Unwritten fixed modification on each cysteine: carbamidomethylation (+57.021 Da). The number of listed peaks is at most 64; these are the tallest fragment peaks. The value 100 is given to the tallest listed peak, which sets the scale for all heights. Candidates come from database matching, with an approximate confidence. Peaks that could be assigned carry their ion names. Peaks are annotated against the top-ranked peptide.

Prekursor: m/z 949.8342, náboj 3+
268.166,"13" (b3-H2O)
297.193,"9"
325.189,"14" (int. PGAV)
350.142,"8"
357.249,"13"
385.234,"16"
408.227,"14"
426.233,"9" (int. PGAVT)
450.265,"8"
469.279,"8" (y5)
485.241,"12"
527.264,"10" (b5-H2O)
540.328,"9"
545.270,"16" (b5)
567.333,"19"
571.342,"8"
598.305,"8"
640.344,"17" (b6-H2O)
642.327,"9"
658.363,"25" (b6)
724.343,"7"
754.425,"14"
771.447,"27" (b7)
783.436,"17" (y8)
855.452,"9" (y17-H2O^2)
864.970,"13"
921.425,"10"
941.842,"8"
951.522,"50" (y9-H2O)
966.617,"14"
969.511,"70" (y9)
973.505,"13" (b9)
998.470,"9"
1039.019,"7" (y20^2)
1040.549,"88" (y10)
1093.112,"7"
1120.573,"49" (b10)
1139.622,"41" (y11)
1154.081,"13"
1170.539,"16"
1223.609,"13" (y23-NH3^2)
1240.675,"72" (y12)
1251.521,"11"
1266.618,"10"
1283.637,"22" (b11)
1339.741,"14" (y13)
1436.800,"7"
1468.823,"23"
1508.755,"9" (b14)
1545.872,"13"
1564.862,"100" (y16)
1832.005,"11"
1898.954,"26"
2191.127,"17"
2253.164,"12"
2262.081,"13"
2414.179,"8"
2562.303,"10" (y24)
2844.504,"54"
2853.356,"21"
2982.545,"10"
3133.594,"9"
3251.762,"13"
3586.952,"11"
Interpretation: ATLVCLISDFYPGAVTVAWKADGS[-18.0106]PVK (confidence 60%); ATLVCLISDFYPGAVTVAWKAD[-18.0106]GSPVK (confidence 10%)

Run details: organism=Homo sapiens. The proteins underwent trypsin digestion. Spectra were acquired on maXis.